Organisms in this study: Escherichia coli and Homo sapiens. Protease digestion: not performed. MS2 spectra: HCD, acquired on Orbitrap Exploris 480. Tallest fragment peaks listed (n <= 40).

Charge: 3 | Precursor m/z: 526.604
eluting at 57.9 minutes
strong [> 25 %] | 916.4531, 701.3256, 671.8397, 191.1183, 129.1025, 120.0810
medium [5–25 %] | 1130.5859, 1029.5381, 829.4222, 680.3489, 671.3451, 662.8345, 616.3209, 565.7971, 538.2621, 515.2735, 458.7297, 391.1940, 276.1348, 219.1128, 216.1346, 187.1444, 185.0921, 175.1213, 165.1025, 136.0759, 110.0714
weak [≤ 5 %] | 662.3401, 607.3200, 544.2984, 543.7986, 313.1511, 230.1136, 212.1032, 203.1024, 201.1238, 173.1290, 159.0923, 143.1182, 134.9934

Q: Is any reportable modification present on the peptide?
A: Modifications to report: none.

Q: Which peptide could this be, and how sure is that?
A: {"AFQTTISKYFSER": 0.99}

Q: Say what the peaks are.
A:
120.0810: imm(F)
191.1183: a2
916.4531: y7
671.8397: y11-NH3^2+
701.3256: y5
136.0759: imm(Y)
616.3209: y10^2+
538.2621: y4
671.3451: y11-H2O^2+
829.4222: y6
1029.5381: y8
219.1128: b2
680.3489: y11^2+
175.1213: y1
216.1346: int SK
1130.5859: y9
391.1940: y3
565.7971: y9^2+
458.7297: y7^2+
515.2735: y8^2+
185.0921: int TT-H2O
276.1348: int FQ
173.1290: int IS-CO
201.1238: int IS
212.1032: int QT-H2O
230.1136: int QT
203.1024: int TT
607.3200: y10-H2O^2+